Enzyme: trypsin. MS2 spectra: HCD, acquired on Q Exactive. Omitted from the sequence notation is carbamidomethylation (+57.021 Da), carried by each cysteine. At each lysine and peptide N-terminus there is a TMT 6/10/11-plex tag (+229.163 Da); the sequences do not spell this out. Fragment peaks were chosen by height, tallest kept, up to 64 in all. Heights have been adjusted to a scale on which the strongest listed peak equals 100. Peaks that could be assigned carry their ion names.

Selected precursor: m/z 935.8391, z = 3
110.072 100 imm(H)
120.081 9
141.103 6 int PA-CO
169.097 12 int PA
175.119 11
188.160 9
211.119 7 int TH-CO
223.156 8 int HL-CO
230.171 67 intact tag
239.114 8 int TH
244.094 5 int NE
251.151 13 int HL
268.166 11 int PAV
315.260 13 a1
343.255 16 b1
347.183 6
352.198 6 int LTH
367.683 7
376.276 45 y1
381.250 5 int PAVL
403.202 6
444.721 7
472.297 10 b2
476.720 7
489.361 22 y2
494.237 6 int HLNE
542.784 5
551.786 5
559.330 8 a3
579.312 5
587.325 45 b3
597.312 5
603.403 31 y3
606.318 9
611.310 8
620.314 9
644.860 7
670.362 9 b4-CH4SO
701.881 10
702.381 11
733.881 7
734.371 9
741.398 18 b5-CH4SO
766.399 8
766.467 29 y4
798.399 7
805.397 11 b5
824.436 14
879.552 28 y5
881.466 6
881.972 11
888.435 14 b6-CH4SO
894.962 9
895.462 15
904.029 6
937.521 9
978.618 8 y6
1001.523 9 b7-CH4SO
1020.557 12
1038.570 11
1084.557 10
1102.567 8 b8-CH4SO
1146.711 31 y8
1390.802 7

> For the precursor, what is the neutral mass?
Computed: 2804.495 Da. Method: (m/z − 1.00728) × 3.

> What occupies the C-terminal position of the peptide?
Lysine (K)

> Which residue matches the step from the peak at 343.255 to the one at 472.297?
Observed difference: 129.042. Matching residue: glutamate (E). Residue mass: 129.043.

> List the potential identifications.
IEDM(ox)AM(ox)LTHLNEPAVLYNLK
Confidence: almost certain, 99%

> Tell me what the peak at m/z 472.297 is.
That's b2 at m/z 472.297, in other words the first 2 residues (IE), charge 1+.